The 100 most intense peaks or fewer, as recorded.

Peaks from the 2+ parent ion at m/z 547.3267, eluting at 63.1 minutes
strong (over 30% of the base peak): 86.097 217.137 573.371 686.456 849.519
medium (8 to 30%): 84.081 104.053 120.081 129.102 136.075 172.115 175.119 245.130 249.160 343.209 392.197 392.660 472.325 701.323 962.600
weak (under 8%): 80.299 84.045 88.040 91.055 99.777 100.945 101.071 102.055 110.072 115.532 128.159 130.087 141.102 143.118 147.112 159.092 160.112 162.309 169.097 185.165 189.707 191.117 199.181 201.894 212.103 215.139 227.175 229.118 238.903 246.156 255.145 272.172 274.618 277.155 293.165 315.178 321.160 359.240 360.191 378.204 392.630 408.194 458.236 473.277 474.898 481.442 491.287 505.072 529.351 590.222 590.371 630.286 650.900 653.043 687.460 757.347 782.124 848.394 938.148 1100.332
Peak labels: 175.119: y1+ +R, 246.156: y2+ +A, 359.240: y3+ +I, 472.325: y4+ +L, 573.371: y5+ +T, 686.456: y6+ +L, 849.519: y7+ +Y, 962.600: y8+ +I, 245.130: b2+ +MI, 408.194: b3+ +Y, 217.137: a2+, 199.181: internal LI-CO, 215.139: internal LT, 227.175: internal LI, 249.160: internal IY-CO, 277.155: internal IY, 360.191: internal YLT-H2O, 378.204: internal YLT, 491.287: internal IYLT, 86.097: imm(L/I), 104.053: imm(M), 136.075: imm(Y), 687.460: y6+ 13C
Potential peptides: {"MIYLTLIAR": "firm"}
Calculated monoisotopic mass: 1092.6365 Da | Mass error: +2.1 ppm | Share of listed intensity explained: 70% | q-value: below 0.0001 | Precursor neutral mass: 1092.639 Da | Stretches of unproven order: none

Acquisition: The sample was prepared from Schistosoma mansoni. Conditions of this sample: material: esophageal fragment; time: adult, 45 days after mouse infection. The peptides result from digestion with trypsin.